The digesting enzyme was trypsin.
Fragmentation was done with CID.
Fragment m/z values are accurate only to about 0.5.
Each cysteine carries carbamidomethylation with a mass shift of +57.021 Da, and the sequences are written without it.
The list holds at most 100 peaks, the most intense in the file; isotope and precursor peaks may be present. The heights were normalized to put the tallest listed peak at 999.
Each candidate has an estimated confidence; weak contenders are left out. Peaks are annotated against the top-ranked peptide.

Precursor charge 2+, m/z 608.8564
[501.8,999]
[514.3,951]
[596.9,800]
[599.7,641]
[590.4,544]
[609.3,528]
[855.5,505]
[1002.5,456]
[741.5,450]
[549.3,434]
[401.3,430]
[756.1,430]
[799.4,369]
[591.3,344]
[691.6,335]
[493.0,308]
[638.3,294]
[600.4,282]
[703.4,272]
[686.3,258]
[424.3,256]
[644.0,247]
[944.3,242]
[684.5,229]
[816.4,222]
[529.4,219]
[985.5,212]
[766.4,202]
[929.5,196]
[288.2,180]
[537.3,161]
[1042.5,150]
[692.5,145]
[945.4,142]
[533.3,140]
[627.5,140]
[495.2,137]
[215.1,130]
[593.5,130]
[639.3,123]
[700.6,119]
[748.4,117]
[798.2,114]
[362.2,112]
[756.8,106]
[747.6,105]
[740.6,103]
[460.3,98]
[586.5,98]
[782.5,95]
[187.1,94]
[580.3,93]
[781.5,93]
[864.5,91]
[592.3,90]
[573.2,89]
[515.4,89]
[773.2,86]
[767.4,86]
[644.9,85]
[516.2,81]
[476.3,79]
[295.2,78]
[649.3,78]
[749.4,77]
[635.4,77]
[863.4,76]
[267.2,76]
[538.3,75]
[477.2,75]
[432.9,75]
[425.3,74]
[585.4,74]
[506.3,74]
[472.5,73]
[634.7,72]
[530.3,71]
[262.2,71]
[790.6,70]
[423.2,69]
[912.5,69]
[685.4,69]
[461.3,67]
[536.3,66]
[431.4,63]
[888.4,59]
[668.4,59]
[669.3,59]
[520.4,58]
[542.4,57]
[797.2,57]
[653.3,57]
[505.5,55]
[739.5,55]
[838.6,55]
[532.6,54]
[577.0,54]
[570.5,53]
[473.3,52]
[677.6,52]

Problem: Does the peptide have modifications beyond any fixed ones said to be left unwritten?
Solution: None to report.

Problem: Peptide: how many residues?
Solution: 11 amino acid residues.

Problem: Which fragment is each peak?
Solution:
288.2,y2
401.3,y3
514.3,y4
627.5,y5
684.5,y6
741.5,y7
855.5,y8
1002.5,y9
501.8,y9++
215.1,b2
362.2,b3
476.3,b4
533.3,b5
590.4,b6
703.4,b7
816.4,b8
929.5,b9
1042.5,b10
838.6,y8-NH3
573.2,b6-NH3
686.3,b7-NH3
912.5,b9-NH3
187.1,a2
599.7,precursor-H2O++
515.4,y4 13C

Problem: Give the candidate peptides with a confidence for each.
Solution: DVFNGGIILLR
ID confidence: almost certain, 99%
Other possibilities: nothing close

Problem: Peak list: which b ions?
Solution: b2, b3, b4, b5, b6, b7, b8, b9 and b10.